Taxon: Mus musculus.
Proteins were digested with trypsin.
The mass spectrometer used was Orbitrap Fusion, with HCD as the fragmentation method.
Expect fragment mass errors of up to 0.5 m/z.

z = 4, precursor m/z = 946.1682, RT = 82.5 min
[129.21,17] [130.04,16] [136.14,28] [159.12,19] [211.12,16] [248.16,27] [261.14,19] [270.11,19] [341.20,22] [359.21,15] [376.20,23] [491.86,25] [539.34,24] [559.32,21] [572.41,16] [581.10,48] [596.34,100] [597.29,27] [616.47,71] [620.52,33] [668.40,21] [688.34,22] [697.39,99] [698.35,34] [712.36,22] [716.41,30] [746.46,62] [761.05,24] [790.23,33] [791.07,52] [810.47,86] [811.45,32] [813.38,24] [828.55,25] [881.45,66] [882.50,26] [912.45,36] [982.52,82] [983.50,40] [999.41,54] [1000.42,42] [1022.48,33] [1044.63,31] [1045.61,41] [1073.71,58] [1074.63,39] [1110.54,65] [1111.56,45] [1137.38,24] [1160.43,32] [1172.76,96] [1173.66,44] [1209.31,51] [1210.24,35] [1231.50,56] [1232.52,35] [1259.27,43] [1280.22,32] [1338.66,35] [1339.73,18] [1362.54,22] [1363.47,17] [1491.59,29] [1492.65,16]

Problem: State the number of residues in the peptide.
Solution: The peptide is 33 residues long.

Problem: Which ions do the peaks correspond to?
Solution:
248.16: y2 +TK
376.20: y3 +Q
539.34: y4 +Y
270.11: y4^2
596.34: y5 +G
697.39: y6 +T
810.47: y7 +L
881.45: y8 +A
982.52: y9 +T
491.86: y9^2
1110.54: y10 +Q
1338.66: y12 +DL
559.32: b5
688.34: b6 +E
1045.61: b9 +NDQ
1160.43: b10 +D
581.10: b10^2
1231.50: b11 +A
616.47: b11^2
1362.54: b12 +M
1491.59: b13 +E
746.46: b13^2
1172.76: b20^2
1280.22: b22^2 +VD
359.21: y3-NH3
136.14: immonium Y
597.29: y5 M+1
698.35: y6 M+1
811.45: y7 M+1
882.50: y8 M+1
983.50: y9 M+1
1111.56: y10 M+1
1232.52: b11 M+1
1339.73: y12 M+1
1363.47: b12 M+1
1492.65: b13 M+1

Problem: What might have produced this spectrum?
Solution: KGELMENDQDAMEYSSEEEEVDLQTALTGYQTK, probability 99%

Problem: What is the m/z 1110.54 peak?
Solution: The ion observed at m/z 1110.54 is y10. It represents the last 10 residues (QTALTGYQTK), charge 1+.

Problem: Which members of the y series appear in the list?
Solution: y2, y3, y4, y5, y6, y7, y8, y9, y10 and y12.

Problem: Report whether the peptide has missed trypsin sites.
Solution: The count is 1, after K1.